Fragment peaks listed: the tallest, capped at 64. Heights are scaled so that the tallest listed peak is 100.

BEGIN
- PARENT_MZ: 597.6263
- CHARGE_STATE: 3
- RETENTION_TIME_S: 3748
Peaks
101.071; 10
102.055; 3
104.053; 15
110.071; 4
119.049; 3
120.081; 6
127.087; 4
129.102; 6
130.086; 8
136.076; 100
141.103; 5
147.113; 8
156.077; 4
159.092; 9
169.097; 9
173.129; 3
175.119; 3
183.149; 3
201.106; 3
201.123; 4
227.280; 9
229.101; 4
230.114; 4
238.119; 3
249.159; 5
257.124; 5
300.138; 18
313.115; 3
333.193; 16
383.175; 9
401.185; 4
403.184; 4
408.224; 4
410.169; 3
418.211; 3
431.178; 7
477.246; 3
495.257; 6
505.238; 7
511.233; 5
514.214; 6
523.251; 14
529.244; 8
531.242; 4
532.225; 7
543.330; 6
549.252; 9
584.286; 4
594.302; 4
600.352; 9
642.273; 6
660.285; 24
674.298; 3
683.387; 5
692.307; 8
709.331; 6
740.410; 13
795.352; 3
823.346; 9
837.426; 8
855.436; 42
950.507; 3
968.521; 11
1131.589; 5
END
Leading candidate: MPAMTQYIDGT[Dehydrated]GPLWK - high
Modified residues: dehydration on T11; Formula: C82H123N19O22S2; Backbone bonds with an ion: 13 of 15; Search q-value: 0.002; Measured neutral mass: 1789.857 Da; Order taken from the database: M1-P2, P13-L14
Marked peaks:
y1 147.113
y2 333.193
y4 543.330
y5 600.352
y6 683.387
y7 740.410
y8 855.436
y9 968.521
y10 1131.589
b2 229.101
b3 300.138
b4 431.178
b5 532.225
b6 660.285
b7 823.346
y1-H2O 129.102
y1-NH3 130.086
y8-H2O 837.426
y9-H2O 950.507
b5-H2O 514.214
b6-H2O 642.273
a2 201.106
a4 403.184
a7 795.352
int. PA-CO 141.103
int. PA 169.097
int. TQ 230.114
int. T[Dehydrated]GP 238.119
int. DGT[Dehydrated]G 313.115
int. PAMT 401.185
int. PAMTQ 529.244
int. PAMTQY 692.307
imm. Q 101.071
imm. M 104.053
imm. Y 136.076
imm. W 159.092

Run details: Digested with trypsin. Fragmentation method: HCD.